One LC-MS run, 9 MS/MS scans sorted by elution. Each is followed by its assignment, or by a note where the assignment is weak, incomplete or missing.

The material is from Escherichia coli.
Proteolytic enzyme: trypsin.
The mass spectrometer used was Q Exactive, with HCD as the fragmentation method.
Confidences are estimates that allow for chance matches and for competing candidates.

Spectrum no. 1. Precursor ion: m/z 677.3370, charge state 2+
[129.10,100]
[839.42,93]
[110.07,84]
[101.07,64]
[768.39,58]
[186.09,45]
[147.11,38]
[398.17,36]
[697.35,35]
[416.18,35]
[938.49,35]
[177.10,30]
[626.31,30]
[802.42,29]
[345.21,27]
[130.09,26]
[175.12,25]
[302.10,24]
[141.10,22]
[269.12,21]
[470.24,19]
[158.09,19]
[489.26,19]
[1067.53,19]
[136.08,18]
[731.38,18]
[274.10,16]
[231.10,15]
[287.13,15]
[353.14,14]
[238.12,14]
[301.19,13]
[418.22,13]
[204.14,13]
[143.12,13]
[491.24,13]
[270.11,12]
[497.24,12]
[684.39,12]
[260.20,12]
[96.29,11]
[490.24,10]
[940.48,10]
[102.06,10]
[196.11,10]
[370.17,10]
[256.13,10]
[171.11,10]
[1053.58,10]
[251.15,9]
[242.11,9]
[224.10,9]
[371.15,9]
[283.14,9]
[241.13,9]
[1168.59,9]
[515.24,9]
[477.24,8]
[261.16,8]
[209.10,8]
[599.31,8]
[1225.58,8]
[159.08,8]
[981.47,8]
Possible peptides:
  (+57.02)-AGTEVAAAHAGWR | 0.70
  something unlisted | 0.30
Annotation:
a1 101.07
immonium E 102.06
immonium H 110.07
internal VA-CO 143.12
a2 158.09
internal GT 159.08
internal VA 171.11
y1 175.12
b2 186.09
internal AH 209.10
internal TE 231.10
b3-H2O 269.12
b3 287.13
b4-H2O 398.17
b4 416.18
y3 418.22
y4 489.26
b11++ 497.24
b5 515.24
y5 626.31
y6 697.35
y7 768.39
y8 839.42
y9 938.49
y10 1067.53
y11 1168.59

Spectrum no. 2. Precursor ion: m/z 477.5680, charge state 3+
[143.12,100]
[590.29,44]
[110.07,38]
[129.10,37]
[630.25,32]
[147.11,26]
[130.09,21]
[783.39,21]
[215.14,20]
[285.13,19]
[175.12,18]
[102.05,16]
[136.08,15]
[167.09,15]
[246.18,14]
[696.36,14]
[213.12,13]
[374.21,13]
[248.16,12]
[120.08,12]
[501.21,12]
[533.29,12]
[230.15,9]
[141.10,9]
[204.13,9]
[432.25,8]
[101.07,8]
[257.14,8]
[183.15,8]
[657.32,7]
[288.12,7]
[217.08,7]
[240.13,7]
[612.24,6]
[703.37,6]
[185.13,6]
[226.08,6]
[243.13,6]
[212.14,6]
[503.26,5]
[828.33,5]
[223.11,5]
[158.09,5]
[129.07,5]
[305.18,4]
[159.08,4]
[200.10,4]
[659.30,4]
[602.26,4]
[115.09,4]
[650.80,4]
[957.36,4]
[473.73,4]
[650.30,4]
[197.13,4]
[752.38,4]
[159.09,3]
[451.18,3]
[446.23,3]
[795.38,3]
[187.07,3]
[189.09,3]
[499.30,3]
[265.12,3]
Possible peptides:
  LENQH(+57.02)FDEITK | 0.75
  something unlisted | 0.25
Annotation:
immonium Q 101.07
immonium E 102.05
immonium H 110.07
immonium F 120.08
y1-H2O 129.10
y1-NH3 130.09
y1 147.11
a2 215.14
y2-H2O 230.15
b2 243.13
y2 248.16
y7++ 473.73
y10-H2O++ 650.30
y10-H2O++ isotope 650.80
y10++ 659.30
y6 752.38

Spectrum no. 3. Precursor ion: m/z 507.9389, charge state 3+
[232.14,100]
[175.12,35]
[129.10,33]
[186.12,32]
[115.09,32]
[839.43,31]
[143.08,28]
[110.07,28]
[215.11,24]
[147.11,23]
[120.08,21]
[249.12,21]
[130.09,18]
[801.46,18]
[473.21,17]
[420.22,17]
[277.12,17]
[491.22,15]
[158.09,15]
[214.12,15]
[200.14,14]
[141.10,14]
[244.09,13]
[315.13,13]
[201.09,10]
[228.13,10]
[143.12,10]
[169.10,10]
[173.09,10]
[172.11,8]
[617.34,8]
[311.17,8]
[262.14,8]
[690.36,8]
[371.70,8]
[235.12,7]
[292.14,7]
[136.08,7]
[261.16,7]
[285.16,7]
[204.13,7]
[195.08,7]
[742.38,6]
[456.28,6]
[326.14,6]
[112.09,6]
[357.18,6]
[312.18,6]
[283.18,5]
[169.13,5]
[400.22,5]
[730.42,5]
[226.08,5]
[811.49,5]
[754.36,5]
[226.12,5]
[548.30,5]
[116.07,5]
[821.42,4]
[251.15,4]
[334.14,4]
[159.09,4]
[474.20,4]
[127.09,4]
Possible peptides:
  AAAENIIPH(+57.02)TTGAAK | 0.40
  something unlisted | 0.60
Annotation:
immonium H 110.07
a2 115.09
y1-H2O 129.10
y1-NH3 130.09
b2 143.08
y1 147.11
a3 186.12
y2-H2O 200.14
b3 214.12
internal AEN 315.13
internal ENI 357.18
y7++ 371.70
y8++ 420.22
y6 548.30
y7 742.38
y8-H2O 821.42
y8 839.43

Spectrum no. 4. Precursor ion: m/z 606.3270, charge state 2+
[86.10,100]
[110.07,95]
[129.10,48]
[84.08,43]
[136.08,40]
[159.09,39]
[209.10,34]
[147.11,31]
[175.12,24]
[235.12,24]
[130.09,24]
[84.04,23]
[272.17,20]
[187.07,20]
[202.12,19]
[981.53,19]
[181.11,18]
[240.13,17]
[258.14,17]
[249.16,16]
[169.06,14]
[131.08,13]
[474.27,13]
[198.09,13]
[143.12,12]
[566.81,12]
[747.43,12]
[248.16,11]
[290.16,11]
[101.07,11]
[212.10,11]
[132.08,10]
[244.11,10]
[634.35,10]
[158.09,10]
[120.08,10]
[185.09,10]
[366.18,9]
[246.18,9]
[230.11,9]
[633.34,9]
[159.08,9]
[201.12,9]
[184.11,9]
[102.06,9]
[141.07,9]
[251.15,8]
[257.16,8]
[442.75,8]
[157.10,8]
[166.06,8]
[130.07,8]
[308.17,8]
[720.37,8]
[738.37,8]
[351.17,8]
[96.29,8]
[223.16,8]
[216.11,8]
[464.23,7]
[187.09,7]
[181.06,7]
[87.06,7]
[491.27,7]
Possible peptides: not identified

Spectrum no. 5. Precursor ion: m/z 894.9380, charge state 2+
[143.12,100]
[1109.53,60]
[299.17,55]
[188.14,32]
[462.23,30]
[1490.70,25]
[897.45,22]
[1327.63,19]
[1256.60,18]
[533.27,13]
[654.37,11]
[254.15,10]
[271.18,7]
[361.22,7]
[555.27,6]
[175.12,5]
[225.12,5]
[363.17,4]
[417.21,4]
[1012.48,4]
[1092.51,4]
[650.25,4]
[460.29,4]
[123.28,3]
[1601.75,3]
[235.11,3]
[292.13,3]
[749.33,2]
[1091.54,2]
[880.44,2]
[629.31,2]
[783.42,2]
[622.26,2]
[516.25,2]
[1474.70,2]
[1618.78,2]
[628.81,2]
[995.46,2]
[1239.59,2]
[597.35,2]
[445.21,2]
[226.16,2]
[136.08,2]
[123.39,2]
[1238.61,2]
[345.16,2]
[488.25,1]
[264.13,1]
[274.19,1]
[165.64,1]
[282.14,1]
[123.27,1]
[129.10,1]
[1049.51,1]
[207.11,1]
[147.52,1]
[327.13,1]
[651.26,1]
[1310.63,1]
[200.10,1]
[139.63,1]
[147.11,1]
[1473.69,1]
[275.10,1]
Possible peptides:
  (+57.02)-IQYAFPDNEGHVSVR | 0.70
  something unlisted | 0.30
Annotation:
immonium Y 136.08
a1 143.12
y1 175.12
internal YA-CO 207.11
internal YA 235.11
internal QY-CO 264.13
a2 271.18
y2 274.19
b2-NH3 282.14
internal QY 292.13
b2 299.17
internal PDN 327.13
y3 361.22
internal QYA 363.17
b3-NH3 445.21
y4 460.29
b3 462.23
b4-NH3 516.25
b4 533.27
y10++ 555.27
y5 597.35
y6 654.37
y8 897.45
y9-NH3 995.46
y9 1012.48
y10-NH3 1092.51
y10 1109.53
y11 1256.60
y12 1327.63
y13-NH3 1473.69
y13 1490.70
y14-NH3 1601.75

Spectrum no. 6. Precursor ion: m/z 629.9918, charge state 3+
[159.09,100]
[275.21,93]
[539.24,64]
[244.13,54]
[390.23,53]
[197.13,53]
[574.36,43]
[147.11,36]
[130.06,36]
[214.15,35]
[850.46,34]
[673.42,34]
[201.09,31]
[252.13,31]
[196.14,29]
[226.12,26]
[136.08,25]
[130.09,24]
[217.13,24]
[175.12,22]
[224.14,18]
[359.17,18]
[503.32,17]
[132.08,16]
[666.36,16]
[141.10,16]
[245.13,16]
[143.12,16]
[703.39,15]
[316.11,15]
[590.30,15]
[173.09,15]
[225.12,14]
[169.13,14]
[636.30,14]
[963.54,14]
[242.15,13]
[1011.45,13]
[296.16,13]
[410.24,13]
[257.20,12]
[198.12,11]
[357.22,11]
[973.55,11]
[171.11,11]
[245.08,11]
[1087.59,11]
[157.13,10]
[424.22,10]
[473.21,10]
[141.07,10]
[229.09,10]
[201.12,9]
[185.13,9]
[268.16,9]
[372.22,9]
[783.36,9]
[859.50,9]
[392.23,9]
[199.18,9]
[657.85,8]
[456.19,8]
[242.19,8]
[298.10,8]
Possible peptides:
  QLAEDPFNNWVALN(+0.98)KK | 0.99
Chemical formula: C86H130N22O26
Error: +0.5 ppm
Explained intensity: 68%
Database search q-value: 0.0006
Annotation:
y1-NH3 130.09
internal VA-CO 143.12
y1 147.11
internal LA-CO 157.13
immonium W 159.09
internal VA 171.11
internal AE-CO 173.09
internal LA 185.13
internal AE 201.09
a2 214.15
internal PF-CO 217.13
b2-H2O 224.14
b2-NH3 225.12
internal NN 229.09
b2 242.15
internal N(+0.98)K 244.13
internal ED 245.08
internal PF 245.13
y2-H2O 257.20
y2 275.21
b3-NH3 296.16
internal AED-H2O 298.10
internal AED 316.11
internal PFN 359.17
y3-H2O 372.22
y3 390.23
b4-H2O 424.22
internal PFNN 473.21
y4 503.32
b5-H2O 539.24
y5 574.36
b6-H2O 636.30
y11-NH3++ 657.85
y11++ 666.36
y6 673.42
b7-H2O 783.36
y7 859.50
y8 973.55
b9-H2O 1011.45
y9 1087.59

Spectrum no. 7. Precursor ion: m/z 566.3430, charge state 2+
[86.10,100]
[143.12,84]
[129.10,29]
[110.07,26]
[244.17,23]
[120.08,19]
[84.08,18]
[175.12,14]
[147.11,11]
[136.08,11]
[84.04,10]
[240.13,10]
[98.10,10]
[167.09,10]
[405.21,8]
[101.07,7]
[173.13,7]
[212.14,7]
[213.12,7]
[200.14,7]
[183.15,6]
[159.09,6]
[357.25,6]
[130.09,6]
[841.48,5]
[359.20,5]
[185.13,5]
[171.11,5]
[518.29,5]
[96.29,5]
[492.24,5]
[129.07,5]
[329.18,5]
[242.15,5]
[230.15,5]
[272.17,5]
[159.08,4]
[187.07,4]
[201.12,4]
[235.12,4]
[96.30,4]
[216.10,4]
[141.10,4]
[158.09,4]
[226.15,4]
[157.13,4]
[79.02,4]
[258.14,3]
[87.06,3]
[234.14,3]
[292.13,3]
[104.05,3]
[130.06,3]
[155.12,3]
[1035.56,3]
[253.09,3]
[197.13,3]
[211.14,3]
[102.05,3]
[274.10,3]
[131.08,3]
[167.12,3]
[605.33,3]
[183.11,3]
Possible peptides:
  (+57.02)-LSLQYILPK | 0.50
  something unlisted | 0.50
Annotation:
immonium Q-NH3 84.04
immonium K-NH3 84.08
immonium L/I 86.10
immonium Q 101.07
y1-H2O 129.10
y1-NH3 130.09
immonium Y 136.08
a1 143.12
y1 147.11
b1 171.11
internal SL-CO 173.13
internal SL-H2O 183.11
internal LP-CO 183.15
internal SL 201.12
internal LP 211.14
y2-H2O 226.15
a2 230.15
b2-H2O 240.13
internal LQ 242.15
y2 244.17
b2 258.14
internal QY 292.13
internal SLQ 329.18
y3 357.25
internal LQY 405.21
internal SLQY 492.24

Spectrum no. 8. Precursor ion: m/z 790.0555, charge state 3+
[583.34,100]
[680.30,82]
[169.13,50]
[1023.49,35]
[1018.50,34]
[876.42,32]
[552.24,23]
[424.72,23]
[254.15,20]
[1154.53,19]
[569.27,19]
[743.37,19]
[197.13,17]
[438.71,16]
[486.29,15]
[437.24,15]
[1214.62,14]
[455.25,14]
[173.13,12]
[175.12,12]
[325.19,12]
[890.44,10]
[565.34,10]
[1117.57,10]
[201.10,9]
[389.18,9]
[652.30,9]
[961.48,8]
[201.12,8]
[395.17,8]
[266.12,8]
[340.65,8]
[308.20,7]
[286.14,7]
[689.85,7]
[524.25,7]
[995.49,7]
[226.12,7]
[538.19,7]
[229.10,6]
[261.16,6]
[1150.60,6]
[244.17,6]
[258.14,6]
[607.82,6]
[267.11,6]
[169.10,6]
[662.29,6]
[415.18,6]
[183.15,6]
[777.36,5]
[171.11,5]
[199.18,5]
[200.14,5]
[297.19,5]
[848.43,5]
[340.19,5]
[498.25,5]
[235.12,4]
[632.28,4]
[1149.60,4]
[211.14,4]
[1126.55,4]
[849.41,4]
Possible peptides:
  (+57.02)-LDEHQPVFMPVGAFC(+57.02)PPLEK | 0.85
  something unlisted | 0.15
Chemical formula: C108H162N26O30S2
Error: +2.3 ppm
Explained intensity: 81%
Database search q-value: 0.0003
Annotation:
internal PV-CO 169.13
b1 171.11
internal PL-CO 183.15
internal PV 197.13
internal MP-CO 201.10
internal PL 211.14
internal QP 226.12
internal MP 229.10
internal PVG 254.15
a2 258.14
internal HQ 266.12
internal EH 267.11
b2 286.14
internal PPL 308.20
internal QPV 325.19
internal PLE 340.19
b5++ 340.65
b6++ 389.18
internal EHQ 395.17
b3 415.18
internal PPLE 437.24
b7++ 438.71
y4 486.29
a4 524.25
b4 552.24
y5-H2O 565.34
y5 583.34
y11++ 607.82
internal PVGAFC(+57.02) 632.28
a5 652.30
b5-H2O 662.29
b5 680.30
y6 743.37
b6 777.36
a7 848.43
b7 876.42
y7 890.44
y8 961.48
a8 995.49
y9 1018.50
b8 1023.49
y10 1117.57
b9 1154.53
y11 1214.62

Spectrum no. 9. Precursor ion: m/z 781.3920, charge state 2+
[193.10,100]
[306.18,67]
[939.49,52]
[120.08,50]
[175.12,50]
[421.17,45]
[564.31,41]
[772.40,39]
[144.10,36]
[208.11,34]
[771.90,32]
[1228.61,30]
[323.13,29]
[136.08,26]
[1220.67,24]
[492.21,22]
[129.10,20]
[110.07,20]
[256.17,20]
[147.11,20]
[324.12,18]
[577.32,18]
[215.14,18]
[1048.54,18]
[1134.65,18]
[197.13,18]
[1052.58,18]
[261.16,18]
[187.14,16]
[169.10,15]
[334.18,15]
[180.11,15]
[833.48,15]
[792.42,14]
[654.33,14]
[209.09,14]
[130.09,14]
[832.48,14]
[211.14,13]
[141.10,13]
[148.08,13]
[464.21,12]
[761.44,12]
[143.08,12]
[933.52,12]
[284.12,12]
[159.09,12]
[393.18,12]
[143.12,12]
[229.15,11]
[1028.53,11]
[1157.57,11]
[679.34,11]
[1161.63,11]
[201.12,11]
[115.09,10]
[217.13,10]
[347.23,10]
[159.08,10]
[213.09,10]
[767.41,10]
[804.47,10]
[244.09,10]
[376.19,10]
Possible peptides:
  (+57.02)-YLAENFIAFFNR | 0.65
  something unlisted | 0.35
Annotation:
immonium F 120.08
immonium Y 136.08
y1 175.12
a1 193.10
a2 306.18
b2 334.18
y5 654.33
y6 767.41
y8 1028.53
y9 1157.57
y10 1228.61